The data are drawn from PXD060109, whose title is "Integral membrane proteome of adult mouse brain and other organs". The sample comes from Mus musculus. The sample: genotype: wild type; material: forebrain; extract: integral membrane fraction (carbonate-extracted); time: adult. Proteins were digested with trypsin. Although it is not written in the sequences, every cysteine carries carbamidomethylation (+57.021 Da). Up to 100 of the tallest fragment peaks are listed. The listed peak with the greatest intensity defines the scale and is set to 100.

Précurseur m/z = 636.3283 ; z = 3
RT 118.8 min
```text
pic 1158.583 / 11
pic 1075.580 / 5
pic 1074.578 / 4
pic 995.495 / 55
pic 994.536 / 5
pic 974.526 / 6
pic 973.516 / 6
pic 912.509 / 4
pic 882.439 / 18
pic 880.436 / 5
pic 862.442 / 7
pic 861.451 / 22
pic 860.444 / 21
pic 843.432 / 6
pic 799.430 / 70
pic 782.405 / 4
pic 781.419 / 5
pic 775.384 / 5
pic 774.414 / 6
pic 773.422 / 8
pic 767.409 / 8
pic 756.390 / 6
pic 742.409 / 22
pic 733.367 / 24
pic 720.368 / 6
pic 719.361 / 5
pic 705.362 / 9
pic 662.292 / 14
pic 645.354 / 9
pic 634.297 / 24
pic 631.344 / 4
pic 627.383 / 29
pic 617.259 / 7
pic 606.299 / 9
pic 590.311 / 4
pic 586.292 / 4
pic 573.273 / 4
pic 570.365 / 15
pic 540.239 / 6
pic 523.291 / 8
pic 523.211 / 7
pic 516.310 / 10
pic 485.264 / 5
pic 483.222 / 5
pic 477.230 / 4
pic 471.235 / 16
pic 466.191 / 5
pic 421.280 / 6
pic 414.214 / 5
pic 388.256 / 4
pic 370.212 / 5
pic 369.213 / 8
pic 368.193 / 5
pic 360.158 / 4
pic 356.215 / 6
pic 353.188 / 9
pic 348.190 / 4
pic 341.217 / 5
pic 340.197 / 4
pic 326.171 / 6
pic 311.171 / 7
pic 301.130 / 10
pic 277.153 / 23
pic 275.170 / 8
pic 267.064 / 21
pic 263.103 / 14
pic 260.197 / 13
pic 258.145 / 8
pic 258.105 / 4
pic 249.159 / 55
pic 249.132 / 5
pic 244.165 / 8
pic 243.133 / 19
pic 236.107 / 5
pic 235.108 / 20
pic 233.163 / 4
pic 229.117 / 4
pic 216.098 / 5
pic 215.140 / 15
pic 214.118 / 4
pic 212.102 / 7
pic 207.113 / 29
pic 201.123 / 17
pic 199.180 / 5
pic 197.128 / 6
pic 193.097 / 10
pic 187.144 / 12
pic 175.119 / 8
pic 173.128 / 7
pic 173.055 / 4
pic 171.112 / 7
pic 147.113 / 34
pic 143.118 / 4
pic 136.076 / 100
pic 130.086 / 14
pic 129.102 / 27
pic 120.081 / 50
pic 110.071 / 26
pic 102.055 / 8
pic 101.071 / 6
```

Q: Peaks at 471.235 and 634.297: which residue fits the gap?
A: Difference 163.062, in line with tyrosine (Y) (residue mass 163.063).

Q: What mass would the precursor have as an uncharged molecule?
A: Evaluating 3 × (m/z − 1.00728) gives 1905.963 Da.

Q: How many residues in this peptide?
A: Peptide length = 17 residues.

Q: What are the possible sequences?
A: GYIHYVFDLGN[Deamidated]GPNVIK
Est. probability: 99%

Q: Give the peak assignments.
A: 147.113 -> y1; 260.197 -> y2; 570.365 -> y5; 627.383 -> y6; 742.409 -> y7; 799.430 -> y8; 912.509 -> y9; 471.235 -> b4; 634.297 -> b5; 733.367 -> b6; 880.436 -> b7; 129.102 -> y1-H2O; 130.086 -> y1-NH3; 782.405 -> y8-NH3; 193.097 -> a2; 606.299 -> a5; 311.171 -> internal PNV; 368.193 -> internal GPNV; 414.214 -> internal YIH; 110.071 -> imm. H; 120.081 -> imm. F; 136.076 -> imm. Y

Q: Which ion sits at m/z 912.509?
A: You are looking at y9 at m/z 912.509, which corresponds to the last 9 residues (LGNGPNVIK), charge 1+.

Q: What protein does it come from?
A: Neurexin-3 (Nrxn3, Q6P9K9), residues 926 to 942; it is shared, with other genes numbering 1.

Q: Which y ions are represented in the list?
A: y1, y2, y5, y6, y7, y8 and y9.

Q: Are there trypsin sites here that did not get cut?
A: The peptide contains none.